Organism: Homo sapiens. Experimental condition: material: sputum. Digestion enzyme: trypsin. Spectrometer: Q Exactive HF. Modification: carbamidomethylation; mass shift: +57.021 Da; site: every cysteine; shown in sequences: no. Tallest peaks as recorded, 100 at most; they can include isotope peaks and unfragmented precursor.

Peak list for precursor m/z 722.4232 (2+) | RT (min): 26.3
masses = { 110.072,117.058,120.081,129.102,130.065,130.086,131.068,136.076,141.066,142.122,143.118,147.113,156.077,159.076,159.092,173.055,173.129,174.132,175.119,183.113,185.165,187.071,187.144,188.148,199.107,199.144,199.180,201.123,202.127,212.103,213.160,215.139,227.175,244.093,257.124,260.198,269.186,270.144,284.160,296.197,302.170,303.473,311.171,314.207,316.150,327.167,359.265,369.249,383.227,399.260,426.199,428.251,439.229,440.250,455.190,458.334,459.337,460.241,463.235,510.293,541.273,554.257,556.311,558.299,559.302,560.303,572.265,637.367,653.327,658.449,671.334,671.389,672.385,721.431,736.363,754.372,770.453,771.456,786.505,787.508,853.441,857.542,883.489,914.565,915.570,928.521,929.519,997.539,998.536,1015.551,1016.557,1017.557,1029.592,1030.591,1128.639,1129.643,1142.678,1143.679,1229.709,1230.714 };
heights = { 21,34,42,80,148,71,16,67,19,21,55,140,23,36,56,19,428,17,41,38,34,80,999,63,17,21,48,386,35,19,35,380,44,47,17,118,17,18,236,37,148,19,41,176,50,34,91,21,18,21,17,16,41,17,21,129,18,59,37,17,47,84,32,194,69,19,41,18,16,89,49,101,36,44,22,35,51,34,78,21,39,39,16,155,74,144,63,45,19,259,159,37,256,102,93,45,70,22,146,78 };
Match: TLSLDGAQTVVVIK (prob. 0.99)
Calculated monoisotopic mass: 1442.8344 Da
Mass error: -1.8 ppm
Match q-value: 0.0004
Specificity: one end was not made by the enzyme
Residues the ladder does not order: T1-L2, T9-V10
Peak labels:
129.102 y1-H2O
130.086 y1-NH3
147.113 y1
173.055 internal DG
173.129 internal LS-CO
174.132 internal LS-CO iso1
183.113 internal LS-H2O
185.165 internal VI-CO
187.144 a2
188.148 a2 iso1
199.144 internal VV
201.123 internal LS
202.127 internal LS iso1
213.160 internal VI
215.139 b2
244.093 internal DGA
257.124 internal GAQ
260.198 y2
284.160 b3-H2O
296.197 internal LSL-H2O
302.170 b3
314.207 internal LSL
316.150 internal SLD
359.265 y3
399.260 internal TVVV
428.251 internal QTVV
458.334 y4
459.337 y4 iso1
658.449 y6
786.505 y7
787.508 y7 iso1
857.542 y8
914.565 y9
915.570 y9 iso1
1029.592 y10
1030.591 y10 iso1
1142.678 y11
1143.679 y11 iso1
1229.709 y12
1230.714 y12 iso1